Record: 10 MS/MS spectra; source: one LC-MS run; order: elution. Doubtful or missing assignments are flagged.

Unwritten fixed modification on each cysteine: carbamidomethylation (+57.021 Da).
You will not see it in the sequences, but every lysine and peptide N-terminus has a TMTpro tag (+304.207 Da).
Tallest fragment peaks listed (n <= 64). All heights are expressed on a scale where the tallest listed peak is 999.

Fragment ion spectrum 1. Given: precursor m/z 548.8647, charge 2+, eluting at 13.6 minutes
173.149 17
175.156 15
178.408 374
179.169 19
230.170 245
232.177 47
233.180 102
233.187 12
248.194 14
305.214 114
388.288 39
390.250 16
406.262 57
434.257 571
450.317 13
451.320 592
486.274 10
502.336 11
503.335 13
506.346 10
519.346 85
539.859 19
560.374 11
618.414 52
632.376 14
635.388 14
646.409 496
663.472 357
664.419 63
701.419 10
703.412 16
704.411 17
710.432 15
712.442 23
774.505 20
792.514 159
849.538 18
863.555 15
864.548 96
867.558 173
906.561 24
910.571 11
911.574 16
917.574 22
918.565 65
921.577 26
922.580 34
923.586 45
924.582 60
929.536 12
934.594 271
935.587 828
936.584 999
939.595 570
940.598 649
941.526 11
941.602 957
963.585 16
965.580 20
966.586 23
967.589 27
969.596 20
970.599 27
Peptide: no peptide assigned

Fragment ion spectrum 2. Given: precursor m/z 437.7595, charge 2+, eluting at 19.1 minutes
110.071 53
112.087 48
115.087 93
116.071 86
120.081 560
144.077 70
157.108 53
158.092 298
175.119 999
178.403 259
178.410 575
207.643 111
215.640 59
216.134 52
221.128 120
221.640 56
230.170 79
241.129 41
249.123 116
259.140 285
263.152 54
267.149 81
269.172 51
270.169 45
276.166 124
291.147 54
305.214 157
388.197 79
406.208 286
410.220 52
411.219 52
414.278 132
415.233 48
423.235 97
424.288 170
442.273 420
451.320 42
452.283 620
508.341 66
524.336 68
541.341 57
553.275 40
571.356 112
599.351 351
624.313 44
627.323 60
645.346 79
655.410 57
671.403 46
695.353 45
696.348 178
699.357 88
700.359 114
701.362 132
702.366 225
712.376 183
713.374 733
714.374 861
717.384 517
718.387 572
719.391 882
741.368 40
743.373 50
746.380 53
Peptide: not identified

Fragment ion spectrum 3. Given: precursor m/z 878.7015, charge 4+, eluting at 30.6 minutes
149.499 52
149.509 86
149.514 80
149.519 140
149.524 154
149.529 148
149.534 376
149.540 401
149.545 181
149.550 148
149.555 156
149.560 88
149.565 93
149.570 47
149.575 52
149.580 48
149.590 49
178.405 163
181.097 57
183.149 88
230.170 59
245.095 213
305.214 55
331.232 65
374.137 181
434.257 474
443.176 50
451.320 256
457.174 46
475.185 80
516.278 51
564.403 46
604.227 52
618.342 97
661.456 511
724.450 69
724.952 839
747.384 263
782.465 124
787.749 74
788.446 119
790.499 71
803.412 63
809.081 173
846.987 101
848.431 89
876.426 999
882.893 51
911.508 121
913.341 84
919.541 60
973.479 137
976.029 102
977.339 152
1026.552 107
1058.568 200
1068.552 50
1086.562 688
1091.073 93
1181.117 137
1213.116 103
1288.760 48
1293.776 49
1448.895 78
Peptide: unidentified

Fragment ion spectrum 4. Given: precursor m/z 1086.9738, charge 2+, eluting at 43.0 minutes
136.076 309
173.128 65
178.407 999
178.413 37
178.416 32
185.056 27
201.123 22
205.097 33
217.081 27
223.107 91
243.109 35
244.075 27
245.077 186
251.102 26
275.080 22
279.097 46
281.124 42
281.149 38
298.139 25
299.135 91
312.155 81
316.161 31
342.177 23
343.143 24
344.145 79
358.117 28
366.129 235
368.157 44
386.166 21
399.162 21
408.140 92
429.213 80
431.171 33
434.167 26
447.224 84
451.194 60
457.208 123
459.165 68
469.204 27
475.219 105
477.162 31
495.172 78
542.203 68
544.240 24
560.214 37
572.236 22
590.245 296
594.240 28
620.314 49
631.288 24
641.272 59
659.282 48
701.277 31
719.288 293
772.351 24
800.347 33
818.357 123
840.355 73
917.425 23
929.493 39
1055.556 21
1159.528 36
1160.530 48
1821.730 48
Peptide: none found

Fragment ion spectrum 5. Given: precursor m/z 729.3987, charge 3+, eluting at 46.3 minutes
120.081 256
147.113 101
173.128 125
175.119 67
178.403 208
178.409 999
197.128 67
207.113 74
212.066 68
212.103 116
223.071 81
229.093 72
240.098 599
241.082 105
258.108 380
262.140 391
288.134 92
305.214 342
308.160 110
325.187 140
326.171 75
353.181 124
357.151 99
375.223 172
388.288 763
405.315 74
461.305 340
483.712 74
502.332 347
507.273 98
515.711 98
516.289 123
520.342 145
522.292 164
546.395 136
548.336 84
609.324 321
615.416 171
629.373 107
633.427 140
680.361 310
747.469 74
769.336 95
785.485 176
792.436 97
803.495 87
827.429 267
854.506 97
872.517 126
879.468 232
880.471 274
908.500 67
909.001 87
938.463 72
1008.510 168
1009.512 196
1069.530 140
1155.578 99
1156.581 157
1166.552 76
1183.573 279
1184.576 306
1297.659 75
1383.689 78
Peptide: not identified

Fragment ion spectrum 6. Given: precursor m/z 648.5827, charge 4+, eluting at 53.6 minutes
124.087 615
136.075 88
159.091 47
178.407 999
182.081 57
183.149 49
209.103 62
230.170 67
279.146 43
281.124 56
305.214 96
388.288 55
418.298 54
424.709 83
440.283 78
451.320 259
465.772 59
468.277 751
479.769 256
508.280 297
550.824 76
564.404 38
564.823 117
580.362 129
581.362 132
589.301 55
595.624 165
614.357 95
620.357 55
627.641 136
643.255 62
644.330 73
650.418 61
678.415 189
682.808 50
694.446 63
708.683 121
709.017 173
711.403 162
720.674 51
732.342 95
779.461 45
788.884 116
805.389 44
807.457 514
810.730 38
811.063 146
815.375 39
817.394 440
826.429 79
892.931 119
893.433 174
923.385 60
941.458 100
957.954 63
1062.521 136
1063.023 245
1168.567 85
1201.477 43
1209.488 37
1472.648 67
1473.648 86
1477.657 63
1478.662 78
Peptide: unassigned

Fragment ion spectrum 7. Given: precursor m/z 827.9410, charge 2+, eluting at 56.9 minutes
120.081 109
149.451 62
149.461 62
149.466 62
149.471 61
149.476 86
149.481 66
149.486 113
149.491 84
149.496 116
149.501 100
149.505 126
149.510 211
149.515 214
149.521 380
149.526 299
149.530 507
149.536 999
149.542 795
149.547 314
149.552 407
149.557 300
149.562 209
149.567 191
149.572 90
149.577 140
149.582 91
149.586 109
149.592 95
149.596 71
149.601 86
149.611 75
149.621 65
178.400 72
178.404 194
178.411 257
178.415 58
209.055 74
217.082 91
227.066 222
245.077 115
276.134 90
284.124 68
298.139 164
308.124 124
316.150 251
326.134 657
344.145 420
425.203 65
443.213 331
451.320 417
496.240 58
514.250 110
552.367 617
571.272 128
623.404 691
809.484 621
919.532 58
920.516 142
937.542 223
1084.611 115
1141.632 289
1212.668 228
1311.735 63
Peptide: unidentified

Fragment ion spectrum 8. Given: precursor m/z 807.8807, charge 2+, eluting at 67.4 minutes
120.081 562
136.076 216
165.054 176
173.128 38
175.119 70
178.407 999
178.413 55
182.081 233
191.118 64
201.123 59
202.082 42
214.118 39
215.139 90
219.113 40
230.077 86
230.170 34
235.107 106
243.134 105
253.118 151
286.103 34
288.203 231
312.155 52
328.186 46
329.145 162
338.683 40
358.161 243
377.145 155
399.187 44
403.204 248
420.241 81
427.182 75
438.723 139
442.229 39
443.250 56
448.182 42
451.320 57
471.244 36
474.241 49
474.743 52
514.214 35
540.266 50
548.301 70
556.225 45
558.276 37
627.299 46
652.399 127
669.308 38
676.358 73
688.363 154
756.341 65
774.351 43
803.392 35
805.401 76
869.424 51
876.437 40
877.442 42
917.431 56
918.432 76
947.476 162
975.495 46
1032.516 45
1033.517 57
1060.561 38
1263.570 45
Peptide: no confident match

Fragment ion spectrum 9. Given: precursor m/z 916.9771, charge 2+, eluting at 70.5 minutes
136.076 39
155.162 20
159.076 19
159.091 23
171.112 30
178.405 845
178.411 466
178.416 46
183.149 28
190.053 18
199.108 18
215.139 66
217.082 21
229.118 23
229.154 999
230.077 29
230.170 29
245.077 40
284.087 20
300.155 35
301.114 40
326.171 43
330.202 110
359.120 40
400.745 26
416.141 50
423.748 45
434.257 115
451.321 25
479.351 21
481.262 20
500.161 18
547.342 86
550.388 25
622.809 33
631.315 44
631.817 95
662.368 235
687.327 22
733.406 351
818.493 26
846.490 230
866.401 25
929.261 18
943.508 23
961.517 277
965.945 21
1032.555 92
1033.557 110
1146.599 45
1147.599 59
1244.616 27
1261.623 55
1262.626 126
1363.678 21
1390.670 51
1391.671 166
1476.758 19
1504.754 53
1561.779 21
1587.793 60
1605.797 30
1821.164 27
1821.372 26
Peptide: not identified

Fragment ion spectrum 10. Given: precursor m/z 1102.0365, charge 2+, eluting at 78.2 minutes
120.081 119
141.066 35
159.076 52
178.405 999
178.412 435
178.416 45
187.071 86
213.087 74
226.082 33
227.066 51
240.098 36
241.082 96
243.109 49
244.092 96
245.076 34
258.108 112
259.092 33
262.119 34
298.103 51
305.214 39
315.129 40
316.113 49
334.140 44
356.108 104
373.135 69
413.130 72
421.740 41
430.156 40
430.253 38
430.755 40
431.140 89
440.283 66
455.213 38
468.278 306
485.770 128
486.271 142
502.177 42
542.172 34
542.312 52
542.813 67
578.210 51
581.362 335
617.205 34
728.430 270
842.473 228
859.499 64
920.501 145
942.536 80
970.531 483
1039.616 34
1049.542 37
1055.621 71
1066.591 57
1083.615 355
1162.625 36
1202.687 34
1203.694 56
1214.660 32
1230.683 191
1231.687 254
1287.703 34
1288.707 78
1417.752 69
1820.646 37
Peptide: none found

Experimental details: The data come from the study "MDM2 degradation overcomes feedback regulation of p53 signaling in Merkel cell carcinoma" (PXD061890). The sample derives from Homo sapiens. The digest was prepared with trypsin. The fragmentation method was HCD, and the measurements were made on Orbitrap Fusion Lumos.